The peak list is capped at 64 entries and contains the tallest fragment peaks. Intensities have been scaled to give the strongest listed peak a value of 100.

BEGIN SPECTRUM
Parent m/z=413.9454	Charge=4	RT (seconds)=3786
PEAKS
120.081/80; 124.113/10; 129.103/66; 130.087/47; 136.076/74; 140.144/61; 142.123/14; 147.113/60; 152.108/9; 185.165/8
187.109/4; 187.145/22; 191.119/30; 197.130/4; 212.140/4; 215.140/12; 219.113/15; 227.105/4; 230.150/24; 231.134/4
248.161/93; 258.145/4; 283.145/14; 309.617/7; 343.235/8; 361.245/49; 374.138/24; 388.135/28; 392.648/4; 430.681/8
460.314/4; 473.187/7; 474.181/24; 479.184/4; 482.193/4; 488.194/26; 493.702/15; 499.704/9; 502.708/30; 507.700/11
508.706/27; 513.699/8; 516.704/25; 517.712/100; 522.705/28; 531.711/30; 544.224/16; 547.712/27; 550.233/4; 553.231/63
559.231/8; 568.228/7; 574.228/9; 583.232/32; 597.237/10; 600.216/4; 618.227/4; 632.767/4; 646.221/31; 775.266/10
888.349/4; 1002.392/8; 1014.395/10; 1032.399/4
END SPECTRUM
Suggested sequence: AFYPEEISSMVLTK with a calcium ion in place of two protons (+37.947 Da) (unlocalised)
Probability correct: 90%
Measured neutral mass: 1651.752 Da
Identified fragments: 120.081 (immonium F); 129.103 (y1-H2O); 130.087 (y1-NH3); 136.076 (immonium Y); 147.113 (y1); 191.119 (a2); 219.113 (b2); 230.150 (y2-H2O); 231.134 (y2-NH3); 248.161 (y2); 343.235 (y3-H2O); 361.245 (y3); 460.314 (y4); 618.227 (a5); 646.221 (b5); 775.266 (b6); 888.349 (b7)

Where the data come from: The biological source of the sample is Homo sapiens. Sample conditions: strain: HEK293T; material: cells; genotype: Flag-YAP with HA-TAK1 overexpression; extract: anti-Flag immunoprecipitate (YAP). The digesting enzyme was trypsin. The peptide ions were fragmented by HCD; the mass spectrometer was LTQ Orbitrap Elite.